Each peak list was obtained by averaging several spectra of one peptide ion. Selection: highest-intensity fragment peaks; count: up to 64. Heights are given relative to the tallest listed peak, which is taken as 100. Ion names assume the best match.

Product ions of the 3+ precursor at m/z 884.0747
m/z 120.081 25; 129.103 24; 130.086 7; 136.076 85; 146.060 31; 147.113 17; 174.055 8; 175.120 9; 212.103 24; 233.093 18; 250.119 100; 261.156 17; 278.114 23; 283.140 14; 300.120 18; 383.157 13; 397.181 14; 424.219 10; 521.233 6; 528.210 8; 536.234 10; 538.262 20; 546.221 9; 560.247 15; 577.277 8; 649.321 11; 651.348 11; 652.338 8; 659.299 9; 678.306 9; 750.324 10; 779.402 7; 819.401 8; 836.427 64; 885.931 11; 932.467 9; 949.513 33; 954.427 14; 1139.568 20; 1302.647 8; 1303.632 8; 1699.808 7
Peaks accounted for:
| m/z | ion |
|---|---|
| 147.11 | y1 |
| 261.16 | y2 |
| 424.22 | y3 |
| 538.26 | y4 |
| 651.35 | y5 |
| 779.40 | y6 |
| 836.43 | y7 |
| 949.51 | y8 |
| 278.11 | b2 |
| 954.43 | b8 |
| 129.10 | y1-H2O |
| 130.09 | y1-NH3 |
| 521.23 | y4-NH3 |
| 819.40 | y7-NH3 |
| 250.12 | a2 |
| 300.12 | internal-PDS |
| 136.08 | immonium Y |
Putative peptide: NYPDSTYLPN[+0.9840]AN[+0.9840]YWLGQLNYNK
Assignment confidence: 90%
Other contenders: none
PTMs: deamidation on N10 and deamidation on N12
Calculated mass: 2649.2023 Da
Bonds covered: 10 of 21
Source protein: Cell division coordinator CpoB (cpoB, P45955)
Protein positions: 172-193
Order taken from the database: N1-Y2, P3-L8, P9-W14

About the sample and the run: The biological source of the sample is Escherichia coli. Fragmentation: HCD.